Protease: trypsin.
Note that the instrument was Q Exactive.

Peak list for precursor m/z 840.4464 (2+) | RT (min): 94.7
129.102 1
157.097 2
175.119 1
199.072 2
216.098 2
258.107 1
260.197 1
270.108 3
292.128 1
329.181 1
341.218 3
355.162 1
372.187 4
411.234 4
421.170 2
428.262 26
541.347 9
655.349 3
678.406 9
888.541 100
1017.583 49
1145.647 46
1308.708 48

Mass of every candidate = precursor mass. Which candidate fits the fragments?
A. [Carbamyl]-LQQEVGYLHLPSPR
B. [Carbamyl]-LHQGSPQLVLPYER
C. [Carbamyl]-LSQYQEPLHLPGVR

The answer is [Carbamyl]-LSQYQEPLHLPGVR, option C.

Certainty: 85%
Matched peaks: [(129.102, "a1"), (157.097, "b1"), (175.119, "y1"), (216.098, "internal SQ"), (258.107, "internal QE"), (292.128, "internal QY"), (355.162, "b3-NH3"), (372.187, "b3"), (411.234, "y4-NH3"), (421.170, "internal YQE"), (428.262, "y4"), (541.347, "y5"), (678.406, "y6"), (888.541, "y8"), (1017.583, "y9"), (1145.647, "y10"), (1308.708, "y11")]